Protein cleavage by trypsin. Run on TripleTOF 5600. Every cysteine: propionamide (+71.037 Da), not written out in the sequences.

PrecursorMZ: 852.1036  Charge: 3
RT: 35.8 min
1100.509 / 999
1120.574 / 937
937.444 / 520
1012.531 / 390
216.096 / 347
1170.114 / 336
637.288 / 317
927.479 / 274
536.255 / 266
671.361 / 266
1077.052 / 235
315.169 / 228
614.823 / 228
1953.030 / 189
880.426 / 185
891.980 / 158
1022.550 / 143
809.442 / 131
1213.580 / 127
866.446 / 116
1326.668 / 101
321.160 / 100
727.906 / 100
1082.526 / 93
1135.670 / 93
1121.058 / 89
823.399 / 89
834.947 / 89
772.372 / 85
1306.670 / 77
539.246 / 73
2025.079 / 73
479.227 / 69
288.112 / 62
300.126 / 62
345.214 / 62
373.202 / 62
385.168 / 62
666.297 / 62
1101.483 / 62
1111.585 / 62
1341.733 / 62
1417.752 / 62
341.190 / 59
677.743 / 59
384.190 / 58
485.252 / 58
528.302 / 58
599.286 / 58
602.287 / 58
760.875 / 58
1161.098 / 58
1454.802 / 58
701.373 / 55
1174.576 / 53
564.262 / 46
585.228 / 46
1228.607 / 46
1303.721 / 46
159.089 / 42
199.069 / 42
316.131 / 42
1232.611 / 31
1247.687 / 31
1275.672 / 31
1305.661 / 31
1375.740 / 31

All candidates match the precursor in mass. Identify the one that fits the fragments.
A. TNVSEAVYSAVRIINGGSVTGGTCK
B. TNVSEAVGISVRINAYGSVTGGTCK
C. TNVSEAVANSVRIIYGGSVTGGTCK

C, that is, TNVSEAVANSVRIIYGGSVTGGTCK.

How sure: almost certain
Peak labels: 321.160 [y2]; 479.227 [y4]; 536.255 [y5]; 637.288 [y6]; 823.399 [y8]; 880.426 [y9]; 937.444 [y10]; 1100.509 [y11]; 1213.580 [y12]; 1326.668 [y13]; 834.947 [y16++]; 927.479 [y18++]; 1953.030 [y19]; 1012.531 [y20++]; 1077.052 [y21++]; 1120.574 [y22++]; 1170.114 [y23++]; 216.096 [b2]; 315.169 [b3]; 602.287 [b6]; 772.372 [b8]; 1228.607 [b12]; 614.823 [b12++]; 1341.733 [b13]; 671.361 [b13++]; 1454.802 [b14]; 727.906 [b14++]; 809.442 [b15++]; 866.446 [b17++]; 1111.585 [y22-H2O++]; 1161.098 [y23-H2O++]; 199.069 [b2-NH3]; 384.190 [b4-H2O]; 385.168 [b4-NH3]